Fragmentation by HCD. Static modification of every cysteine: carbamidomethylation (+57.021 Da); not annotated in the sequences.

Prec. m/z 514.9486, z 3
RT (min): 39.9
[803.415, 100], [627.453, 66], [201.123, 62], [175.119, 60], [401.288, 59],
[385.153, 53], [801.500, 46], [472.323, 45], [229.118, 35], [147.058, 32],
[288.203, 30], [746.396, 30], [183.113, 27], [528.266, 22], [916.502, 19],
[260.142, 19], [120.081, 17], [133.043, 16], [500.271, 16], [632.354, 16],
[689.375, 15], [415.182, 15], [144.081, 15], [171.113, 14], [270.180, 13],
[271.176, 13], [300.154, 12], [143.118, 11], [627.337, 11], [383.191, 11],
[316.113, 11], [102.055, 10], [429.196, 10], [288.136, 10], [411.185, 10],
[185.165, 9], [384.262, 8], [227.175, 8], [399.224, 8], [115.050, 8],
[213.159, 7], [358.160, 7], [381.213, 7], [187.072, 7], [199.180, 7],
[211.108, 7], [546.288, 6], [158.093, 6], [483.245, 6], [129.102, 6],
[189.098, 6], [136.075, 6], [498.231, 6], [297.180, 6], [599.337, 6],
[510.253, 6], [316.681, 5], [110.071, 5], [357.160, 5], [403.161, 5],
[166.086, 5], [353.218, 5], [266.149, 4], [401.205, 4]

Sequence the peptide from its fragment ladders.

Precursor m/z 514.9486 at 3+ works out to 1541.824 Da neutral mass.

y-ion series, C-terminus onward, starting at 19.018 (water plus a proton):
y1 175.119: +156.101 = R
y2 288.203: +113.084 = L/I
y3 401.288: +113.085 = L/I
y4 472.323: +71.035 = A
y5 632.354: +160.031 = C(+57.02)
y6 689.375: +57.021 = G
y7 746.396: +57.021 = G
y8 803.415: +57.019 = G
y9 916.502: +113.087 = L/I
From the final y ion to the full peptide (MH+): 626.33 = residues left unassigned

Reading the b ions from the N-terminus, with a proton (1.007) as the start:
b2 229.118: +228.111 = possibly D + L/I, or E + V, or M + P
b3 358.160: +129.042 = E
b4 415.182: +57.022 = G
b5 528.266: +113.084 = L/I
b6 627.337: +99.071 = V

The steps fix [228.111 Da]EGLVLGGGCALLR, where a mass stands for residues that they leave open. L = Leu or Ile.

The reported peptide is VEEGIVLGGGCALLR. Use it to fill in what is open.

The gap of 228.111 is VE, calculated 228.111.
Peptide mass: 1541.824 Da (calculated).

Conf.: 99%
Interpreted peaks: immonium E 102.055; internal GG 115.050; immonium C(cam) 133.043; internal GI-CO 143.118; y1-NH3 158.093; internal GI 171.113; y1 175.119; internal IV-CO 185.165; internal EG 187.072; internal LL-CO 199.180; a2 201.123; b2-H2O 211.108; internal IV 213.159; internal LL 227.175; b2 229.118; internal GIV 270.180; y2-NH3 271.176; y2 288.203; internal EGI 300.154; internal EEG 316.113; y5++ 316.681; b3 358.160; y3-NH3 384.262; internal EGIV 399.224; y3 401.288; b4 415.182; internal EEGI 429.196; y4 472.323; a5 500.271; b5-H2O 510.253; b5 528.266; a6 599.337; b6 627.337; y5 632.354; y6 689.375; y7 746.396; y8 803.415; y9 916.502